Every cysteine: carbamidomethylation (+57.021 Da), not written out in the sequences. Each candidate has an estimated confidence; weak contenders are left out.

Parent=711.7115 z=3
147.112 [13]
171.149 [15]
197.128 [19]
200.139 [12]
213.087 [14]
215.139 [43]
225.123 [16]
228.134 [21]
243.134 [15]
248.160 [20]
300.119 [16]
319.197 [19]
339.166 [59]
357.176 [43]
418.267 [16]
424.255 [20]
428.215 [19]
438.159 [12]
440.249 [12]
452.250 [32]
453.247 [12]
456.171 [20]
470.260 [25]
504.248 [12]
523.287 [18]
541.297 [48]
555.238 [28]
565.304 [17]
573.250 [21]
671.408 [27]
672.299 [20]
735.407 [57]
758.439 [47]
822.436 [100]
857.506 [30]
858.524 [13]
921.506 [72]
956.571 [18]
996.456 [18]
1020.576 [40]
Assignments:
y1	147.112
internal IN-CO	200.139
internal PD	213.087
a2	215.139
b2-H2O	225.123
internal IN	228.134
b2	243.134
y2	248.160
internal PDS	300.119
y3	319.197
b3-H2O	339.166
b3	357.176
y4	418.267
b4-H2O	452.250
b4	470.260
b5-H2O	523.287
b5	541.297
y5	565.304
internal PDSSSV	573.250
y7-CH4SO	671.408
y7	735.407
y8-CH4SO	758.439
y8	822.436
y9-CH4SO	857.506
y9	921.506
y10-CH4SO	956.571
b10-H2O	996.456
y10	1020.576
Putative IDs: {"EINLAPDSSSVVVSGLM[+15.9949]VATK": "99%"}
Modifications: oxidation on M17
Calculated monoisotopic mass: 2132.1035 Da
Intensity explained: 81%
Cleavages seen: 13 of 20
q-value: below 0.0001
Protein match: Fibronectin (FN1, P02751)
Residues: 1858-1878
Organism: Homo sapiens
Neutral mass: 2132.113 Da
Stretches of unproven order: E1-I2, P6-V11, G15-L16

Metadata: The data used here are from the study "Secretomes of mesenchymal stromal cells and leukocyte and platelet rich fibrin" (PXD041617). Species of origin: Homo sapiens. Recorded for this sample: material: L-PRF conditioned medium; extract: conditioned medium, 3 kDa ultrafiltration. Cleaved with trypsin. The instrument was LTQ Orbitrap Elite, and the fragmentation method was HCD.